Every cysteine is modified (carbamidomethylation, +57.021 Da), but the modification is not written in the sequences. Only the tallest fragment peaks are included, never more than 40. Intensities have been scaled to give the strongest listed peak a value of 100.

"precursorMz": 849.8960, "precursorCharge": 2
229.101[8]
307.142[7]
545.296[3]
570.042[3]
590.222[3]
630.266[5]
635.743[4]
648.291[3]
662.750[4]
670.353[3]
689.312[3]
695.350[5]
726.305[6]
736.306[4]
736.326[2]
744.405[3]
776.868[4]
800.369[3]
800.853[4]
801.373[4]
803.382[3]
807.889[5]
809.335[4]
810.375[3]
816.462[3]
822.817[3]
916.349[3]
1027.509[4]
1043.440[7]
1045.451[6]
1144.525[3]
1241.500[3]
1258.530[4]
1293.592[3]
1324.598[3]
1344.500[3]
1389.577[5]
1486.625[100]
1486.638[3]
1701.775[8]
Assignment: VLPMNTGVEAGETACK and a sodium ion in place of a proton (+21.982 Da), position not fixed by the fragments (tentative, 40%)
Peak annotations: PM internal 229.101; y2+ 307.142; b7-H2O+ 695.350; y7+ 736.326; y10+ 1043.440; y12-NH3+ 1241.500; y12+ 1258.530; y13+ 1389.577; y14+ 1486.625

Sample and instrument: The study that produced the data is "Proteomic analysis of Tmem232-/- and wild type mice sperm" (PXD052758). The sample comes from Mus musculus. The study asks how loss of the transmembrane protein TMEM232 causes immotile, malformed sperm and male infertility in mice. Sperm from caudal epididymides of three Tmem232 knockout and three wild-type adult mice were compared by TMT-labelled quantitative proteomics. Digestion of the proteins employed trypsin. Instrument | timsTOF Pro. The software merged each recognised isotope cluster into one peak at charge 1.